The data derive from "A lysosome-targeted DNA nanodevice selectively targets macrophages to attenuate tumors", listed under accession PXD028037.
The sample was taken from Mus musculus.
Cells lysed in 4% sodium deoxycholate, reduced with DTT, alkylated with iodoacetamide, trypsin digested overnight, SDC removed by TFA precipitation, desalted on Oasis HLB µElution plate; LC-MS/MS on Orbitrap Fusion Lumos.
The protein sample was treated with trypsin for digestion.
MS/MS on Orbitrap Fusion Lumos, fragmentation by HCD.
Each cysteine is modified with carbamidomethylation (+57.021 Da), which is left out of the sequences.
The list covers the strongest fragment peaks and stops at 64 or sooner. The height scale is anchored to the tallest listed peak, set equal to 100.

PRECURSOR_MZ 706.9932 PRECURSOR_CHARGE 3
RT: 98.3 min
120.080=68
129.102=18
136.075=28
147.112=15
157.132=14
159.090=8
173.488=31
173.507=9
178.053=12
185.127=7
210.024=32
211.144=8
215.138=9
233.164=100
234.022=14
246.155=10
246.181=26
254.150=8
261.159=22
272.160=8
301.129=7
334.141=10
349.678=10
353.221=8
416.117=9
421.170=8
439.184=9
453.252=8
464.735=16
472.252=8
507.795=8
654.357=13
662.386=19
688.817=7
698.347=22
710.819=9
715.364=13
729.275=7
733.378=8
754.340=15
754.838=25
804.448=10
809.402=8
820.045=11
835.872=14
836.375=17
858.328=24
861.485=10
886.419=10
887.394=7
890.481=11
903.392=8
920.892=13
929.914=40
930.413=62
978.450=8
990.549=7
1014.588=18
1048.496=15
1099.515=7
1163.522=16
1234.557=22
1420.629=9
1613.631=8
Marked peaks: 120.080 = imm F, 129.102 = y1-H2O, 136.075 = imm Y, 147.112 = y1, 159.090 = imm W, 233.164 = a2, 246.181 = y2, 261.159 = b2, 439.184 = internal-STYS, 710.819 = y12²⁺, 715.364 = y6-H2O, 733.378 = y6, 754.340 = y13²⁺, 754.838 = y13²⁺ 13C, 835.872 = y14²⁺, 836.375 = b14²⁺, 920.892 = y16-H2O²⁺, 929.914 = y16²⁺, 930.413 = y16²⁺ 13C, 1048.496 = y9, 1163.522 = y10, 1234.557 = y11, 1420.629 = y12
Potential peptides:
1. FISTYSWADAEDERSDVK (99%)
Elemental formula: C93H135N23O34
Calculated mass: 2117.9542 Da
Bonds covered: 11 of 17
From protein: Inositol 1,4,5-triphosphate receptor associated 2 (Irag2, Q60664)
Taxon: Mus musculus
Measured neutral mass: 2117.958 Da